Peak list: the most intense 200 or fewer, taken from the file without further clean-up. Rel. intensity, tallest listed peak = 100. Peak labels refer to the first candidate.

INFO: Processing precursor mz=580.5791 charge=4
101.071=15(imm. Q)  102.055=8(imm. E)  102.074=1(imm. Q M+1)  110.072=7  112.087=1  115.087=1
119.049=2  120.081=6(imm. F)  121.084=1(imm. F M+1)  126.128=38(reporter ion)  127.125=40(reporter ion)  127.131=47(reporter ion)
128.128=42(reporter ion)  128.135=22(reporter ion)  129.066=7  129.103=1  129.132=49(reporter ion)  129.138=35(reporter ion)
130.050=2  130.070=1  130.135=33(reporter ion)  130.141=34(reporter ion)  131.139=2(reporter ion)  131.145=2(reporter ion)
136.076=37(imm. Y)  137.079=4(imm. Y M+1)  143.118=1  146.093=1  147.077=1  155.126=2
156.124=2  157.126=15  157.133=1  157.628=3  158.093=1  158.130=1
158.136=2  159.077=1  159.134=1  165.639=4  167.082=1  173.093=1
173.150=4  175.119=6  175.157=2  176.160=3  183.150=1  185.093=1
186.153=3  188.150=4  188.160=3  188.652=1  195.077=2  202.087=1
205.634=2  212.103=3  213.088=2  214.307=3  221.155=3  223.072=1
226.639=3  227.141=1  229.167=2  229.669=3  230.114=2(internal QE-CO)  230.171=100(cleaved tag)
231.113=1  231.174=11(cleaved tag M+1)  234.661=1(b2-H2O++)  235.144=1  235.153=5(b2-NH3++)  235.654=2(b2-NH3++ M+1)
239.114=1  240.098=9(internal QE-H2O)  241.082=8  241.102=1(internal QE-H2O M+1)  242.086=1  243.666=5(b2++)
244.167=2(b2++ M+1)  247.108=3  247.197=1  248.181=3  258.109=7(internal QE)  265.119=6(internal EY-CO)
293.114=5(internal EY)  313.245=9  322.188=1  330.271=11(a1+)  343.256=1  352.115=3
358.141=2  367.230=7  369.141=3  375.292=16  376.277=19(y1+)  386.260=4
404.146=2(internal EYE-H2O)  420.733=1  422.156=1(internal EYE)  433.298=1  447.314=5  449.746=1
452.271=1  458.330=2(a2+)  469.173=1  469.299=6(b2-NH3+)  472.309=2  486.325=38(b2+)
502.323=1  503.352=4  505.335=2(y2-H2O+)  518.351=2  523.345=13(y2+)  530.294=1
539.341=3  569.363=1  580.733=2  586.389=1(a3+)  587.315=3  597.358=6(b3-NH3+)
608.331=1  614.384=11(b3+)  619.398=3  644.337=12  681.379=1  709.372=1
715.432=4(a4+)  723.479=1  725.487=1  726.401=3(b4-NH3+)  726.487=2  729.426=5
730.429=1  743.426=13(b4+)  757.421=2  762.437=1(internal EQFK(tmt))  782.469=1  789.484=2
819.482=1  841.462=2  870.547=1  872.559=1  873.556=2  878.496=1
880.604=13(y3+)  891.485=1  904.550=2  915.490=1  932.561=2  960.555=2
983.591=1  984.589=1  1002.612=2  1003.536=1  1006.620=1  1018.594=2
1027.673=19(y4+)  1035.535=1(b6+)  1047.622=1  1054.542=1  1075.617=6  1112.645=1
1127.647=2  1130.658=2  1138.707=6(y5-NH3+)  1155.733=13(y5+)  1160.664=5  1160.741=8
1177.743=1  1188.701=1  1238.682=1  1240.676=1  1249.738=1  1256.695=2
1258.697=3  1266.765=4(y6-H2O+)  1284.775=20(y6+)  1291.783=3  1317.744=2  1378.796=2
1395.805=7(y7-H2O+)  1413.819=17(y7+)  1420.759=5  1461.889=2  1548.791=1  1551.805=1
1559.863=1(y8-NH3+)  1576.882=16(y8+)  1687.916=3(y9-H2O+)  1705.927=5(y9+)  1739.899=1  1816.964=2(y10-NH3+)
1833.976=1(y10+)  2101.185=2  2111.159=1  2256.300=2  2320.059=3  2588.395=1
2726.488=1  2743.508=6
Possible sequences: {"(tmt)-KQQEYEEQFK(tmt)FK(tmt)": "95%", "K(tmt)QQEYEEQFK(tmt)FK(tmt)": "5%"}
Localization is not certain.
Mods: a TMT 6/10/11-plex tag on the N-terminus, a TMT 6/10/11-plex tag on K10 and a TMT 6/10/11-plex tag on K12; Error: -0.3 ppm; Protein: PSME3-interacting protein (PSME3IP1, Q9GZU8); Precursor neutral mass: 2318.287 Da

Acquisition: Taxonomy: Homo sapiens. Sample details: strain: iPSC line with NKX2-1 GFP and SFTPC tdTomato reporters; material: iPSC-derived alveolar epithelial type 2 cells; genotype: doxycycline-inducible KRAS G12D in AAVS1; extract: whole proteome; tmt mix: doxycycline vs vehicle. The digestion used trypsin. Instrument = Q Exactive HF-X. Charge deconvolution was applied to those fragments whose charge was readable.